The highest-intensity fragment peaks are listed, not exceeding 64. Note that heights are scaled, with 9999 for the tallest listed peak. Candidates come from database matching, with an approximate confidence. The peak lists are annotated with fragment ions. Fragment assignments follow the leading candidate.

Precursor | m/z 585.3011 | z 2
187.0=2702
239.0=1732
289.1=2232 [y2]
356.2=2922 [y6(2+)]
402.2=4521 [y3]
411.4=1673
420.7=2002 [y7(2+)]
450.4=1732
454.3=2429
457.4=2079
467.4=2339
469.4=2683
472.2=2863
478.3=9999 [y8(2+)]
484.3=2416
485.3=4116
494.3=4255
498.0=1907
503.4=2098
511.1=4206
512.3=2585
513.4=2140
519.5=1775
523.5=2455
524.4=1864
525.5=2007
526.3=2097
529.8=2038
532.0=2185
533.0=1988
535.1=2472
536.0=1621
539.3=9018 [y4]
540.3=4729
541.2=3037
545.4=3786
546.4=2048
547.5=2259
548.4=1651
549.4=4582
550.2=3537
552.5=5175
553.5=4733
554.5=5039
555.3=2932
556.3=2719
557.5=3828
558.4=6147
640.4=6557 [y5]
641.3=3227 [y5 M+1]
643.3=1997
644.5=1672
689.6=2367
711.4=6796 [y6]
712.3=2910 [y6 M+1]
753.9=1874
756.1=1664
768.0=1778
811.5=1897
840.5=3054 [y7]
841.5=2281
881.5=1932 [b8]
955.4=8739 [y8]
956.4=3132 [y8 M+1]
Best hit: TLDEATHINR
Confidence: very strong
Modified residues: none; Chemical formula: C48H80N16O18; Calculated monoisotopic mass: 1168.5836 Da; Precursor error: +3.4 ppm; Bond coverage: 7 of 9; Residues the ladder does not order: T1-L2, N9-R10

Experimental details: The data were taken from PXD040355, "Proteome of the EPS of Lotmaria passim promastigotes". Recorded for this sample: organism: Lotmaria passim; material: extracellular polymeric substances with extracellular vesicles from promastigotes; time: late-log phase; extract: 100,000 x g ultracentrifugation pellet, in-gel trypsin digest. Cleaved with trypsin. The instrument in this experiment was LTQ Orbitrap Velos; ions were fragmented by CID. Fragment m/z values are accurate only to about 0.5.